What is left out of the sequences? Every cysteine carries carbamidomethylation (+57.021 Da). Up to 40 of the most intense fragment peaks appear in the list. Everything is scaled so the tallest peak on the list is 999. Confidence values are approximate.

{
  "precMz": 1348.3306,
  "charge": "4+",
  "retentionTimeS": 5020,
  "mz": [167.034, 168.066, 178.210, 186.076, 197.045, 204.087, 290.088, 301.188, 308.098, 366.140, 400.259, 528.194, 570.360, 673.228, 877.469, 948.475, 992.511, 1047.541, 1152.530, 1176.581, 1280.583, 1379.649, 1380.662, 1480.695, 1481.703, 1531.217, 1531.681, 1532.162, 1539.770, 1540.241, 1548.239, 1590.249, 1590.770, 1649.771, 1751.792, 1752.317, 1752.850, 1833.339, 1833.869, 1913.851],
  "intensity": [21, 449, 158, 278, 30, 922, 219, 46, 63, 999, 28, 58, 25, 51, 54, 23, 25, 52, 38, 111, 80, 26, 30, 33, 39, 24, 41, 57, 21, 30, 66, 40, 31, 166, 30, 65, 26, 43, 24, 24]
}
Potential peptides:
1. LSVDKNQYVEPEN[Glycan:HexNAc5Hex6NeuGc1]VTVQCDSGYGIVGPK (probable)
Mods: an N-glycan of composition HexNAc5Hex6NeuGc1 on N13 | Chemical formula: C221H353N41O111S | Monoisotopic mass: 5389.2959 Da | Bond coverage: 12 of 27 | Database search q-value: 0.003 | Order taken from the database: L1-Y8, P11-V14, S20-Y22, G23-I24, G26-K28
Assigned peaks: 168.066 is HexNAc-2H2O oxonium, 186.076 is HexNAc-H2O oxonium, 204.087 is HexNAc oxonium, 290.088 is NeuGc-H2O oxonium, 301.188 is y3, 308.098 is NeuGc oxonium, 366.140 is HexHexNAc oxonium, 400.259 is y4, 528.194 is Hex2HexNAc oxonium, 570.360 is y6, 877.469 is y9, 948.475 is b8, 992.511 is y10, 1047.541 is b9, 1152.530 is y11, 1176.581 is b10, 1280.583 is y12, 1379.649 is y13, 1380.662 is y13 isotope, 1480.695 is y14, 1481.703 is y14 isotope, 1548.239 is Y0++, 1649.771 is Y1++

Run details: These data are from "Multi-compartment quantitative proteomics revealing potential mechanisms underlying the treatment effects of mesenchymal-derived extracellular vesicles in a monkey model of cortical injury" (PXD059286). The sample under study is from Macaca mulatta. Conditions of this sample: material: depleted plasma; health: cortical injury of primary motor cortex; time: 14 days after injury (before second infusion). The digesting enzyme was trypsin. Instrument = Orbitrap Fusion Lumos; fragmentation = HCD.